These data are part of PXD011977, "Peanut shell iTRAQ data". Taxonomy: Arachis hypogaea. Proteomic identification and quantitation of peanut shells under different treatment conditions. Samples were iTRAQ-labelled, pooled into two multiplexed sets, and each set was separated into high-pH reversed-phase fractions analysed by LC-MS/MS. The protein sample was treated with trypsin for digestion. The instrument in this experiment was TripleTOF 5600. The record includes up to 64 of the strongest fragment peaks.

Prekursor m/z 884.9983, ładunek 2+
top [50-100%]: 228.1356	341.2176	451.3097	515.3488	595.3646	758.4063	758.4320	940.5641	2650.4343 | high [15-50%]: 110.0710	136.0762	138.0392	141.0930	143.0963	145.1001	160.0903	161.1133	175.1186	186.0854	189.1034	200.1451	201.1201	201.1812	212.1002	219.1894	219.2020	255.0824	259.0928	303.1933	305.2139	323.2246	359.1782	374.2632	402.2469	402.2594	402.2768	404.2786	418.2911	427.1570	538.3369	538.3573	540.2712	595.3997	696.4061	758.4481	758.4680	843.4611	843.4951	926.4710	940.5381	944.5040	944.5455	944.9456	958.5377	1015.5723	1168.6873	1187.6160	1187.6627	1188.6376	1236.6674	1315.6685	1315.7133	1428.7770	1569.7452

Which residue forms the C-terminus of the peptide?
The residue is lysine (K).

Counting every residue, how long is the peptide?
Number of residues: 14.

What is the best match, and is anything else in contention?
NLILQGDATFSASK(itraq8) (0.99)

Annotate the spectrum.
b2+ 228.14, cleaved tag 305.21, b3+ 341.22, y1+ 451.31, y2+ 538.36, y4+ 696.41, y5+ 843.50, y6+ 944.55, y7+ 1015.57, y9+ 1187.62, y10+ 1315.67, y11+ 1428.78

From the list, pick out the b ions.
b2 and b3.

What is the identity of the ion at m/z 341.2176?
m/z 341.2176 is assigned as b3+, that is, the first 3 residues (NLI), charge 1+.